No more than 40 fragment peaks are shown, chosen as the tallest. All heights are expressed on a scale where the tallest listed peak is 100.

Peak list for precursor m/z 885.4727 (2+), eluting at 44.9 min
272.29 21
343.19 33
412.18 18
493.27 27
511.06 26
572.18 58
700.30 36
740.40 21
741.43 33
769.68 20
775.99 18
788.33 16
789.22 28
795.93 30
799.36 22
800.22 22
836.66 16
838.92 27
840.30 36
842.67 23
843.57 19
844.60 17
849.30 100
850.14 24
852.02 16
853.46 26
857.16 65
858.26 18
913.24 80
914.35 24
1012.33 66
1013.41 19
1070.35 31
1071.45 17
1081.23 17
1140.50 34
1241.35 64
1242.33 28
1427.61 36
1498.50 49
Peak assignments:
272.29 y2
343.19 y3
412.18 b4-H2O
511.06 b5-H2O
572.18 y6
700.30 y7
740.40 b7-H2O
799.36 y8
840.30 b8-NH3
857.16 b8
858.26 b8 iso1
913.24 y9
914.35 y9 iso1
1012.33 y10
1013.41 y10 iso1
1070.35 b10
1071.45 b10 iso1
1140.50 y11
1241.35 y12
1242.33 y12 iso1
1427.61 b14
1498.50 b15
Candidate: [+57.0215]-TGITVTQVNVQSAAAPR (leaning, 65%)
Measured neutral mass: 1768.931 Da

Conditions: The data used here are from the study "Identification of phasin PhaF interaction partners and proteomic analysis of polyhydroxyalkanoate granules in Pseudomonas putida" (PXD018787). The sample was sourced from Pseudomonas putida KT2440. The study identifies proteins interacting with the PHA granule phasin PhaF in Pseudomonas putida KT2440 by His6-PhaF pull-down compared with no-bait controls on Ni-Sepharose. Separately, the PHA granule-associated proteome was determined using granules isolated by glycerol or sucrose gradient methods from cells grown under nitrogen-limited, PHA-accumulating conditions. Proteins were cut into peptides with trypsin. The mass spectrometer used was LTQ Orbitrap Velos, with CID as the fragmentation method. MS2 resolution: low (0.5 m/z tolerance).